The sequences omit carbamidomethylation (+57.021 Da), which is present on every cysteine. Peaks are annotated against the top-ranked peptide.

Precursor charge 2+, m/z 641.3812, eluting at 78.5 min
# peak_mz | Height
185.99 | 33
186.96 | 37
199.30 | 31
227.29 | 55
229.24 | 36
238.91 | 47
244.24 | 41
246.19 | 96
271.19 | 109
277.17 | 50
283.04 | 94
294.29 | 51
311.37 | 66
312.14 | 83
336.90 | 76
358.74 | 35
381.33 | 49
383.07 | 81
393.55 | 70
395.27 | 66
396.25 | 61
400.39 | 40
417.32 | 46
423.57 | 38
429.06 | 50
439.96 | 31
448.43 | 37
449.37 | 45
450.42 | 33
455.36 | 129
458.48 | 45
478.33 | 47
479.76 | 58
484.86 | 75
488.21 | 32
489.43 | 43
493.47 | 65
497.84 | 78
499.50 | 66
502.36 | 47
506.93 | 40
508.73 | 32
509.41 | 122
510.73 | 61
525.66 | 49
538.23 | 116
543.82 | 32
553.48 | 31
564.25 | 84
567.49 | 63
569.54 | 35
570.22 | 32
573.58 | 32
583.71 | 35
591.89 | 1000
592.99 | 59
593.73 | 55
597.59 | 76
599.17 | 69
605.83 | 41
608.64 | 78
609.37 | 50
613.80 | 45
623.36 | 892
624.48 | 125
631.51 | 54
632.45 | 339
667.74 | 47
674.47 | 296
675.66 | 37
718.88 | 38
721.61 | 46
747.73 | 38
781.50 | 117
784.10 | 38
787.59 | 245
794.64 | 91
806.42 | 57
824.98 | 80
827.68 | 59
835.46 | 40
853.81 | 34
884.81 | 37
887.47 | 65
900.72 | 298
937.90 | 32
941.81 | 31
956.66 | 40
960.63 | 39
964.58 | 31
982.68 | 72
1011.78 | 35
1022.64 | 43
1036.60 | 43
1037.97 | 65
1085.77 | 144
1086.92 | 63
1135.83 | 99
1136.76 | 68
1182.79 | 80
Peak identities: y2-NH3+ 229.24 | y2+ 246.19 | y10++ 591.89 | b6+ 608.64 | parent-H2O++ 632.45 | y5+ 674.47 | y5+ isotope 675.66 | y6+ 787.59 | b7+ 794.64 | y7+ 900.72 | y9+ 1085.77 | y9+ isotope 1086.92 | b10+ 1135.83 | b10+ isotope 1136.76 | y10+ 1182.79
Matches:
1) VPGQLIWEIVK	confident, 99%
Modifications: none | Chemical formula: C62H100N14O15 | Calculated monoisotopic mass: 1280.7493 Da | Bonds covered: 8 of 10 | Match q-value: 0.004 | Specificity: one end was not made by the enzyme | Order not fixed by the main ion series: G3-Q4, E8-I9

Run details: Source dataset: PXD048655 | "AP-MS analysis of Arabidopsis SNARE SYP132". Sample origin: Arabidopsis thaliana. Conditions of this sample: material: plasma membrane fraction, GFP-trap co-immunoprecipitate. Proteolytic enzyme: trypsin. Note that the data were acquired on LTQ Orbitrap Elite with CID fragmentation. Fragment tolerance: 0.5 m/z.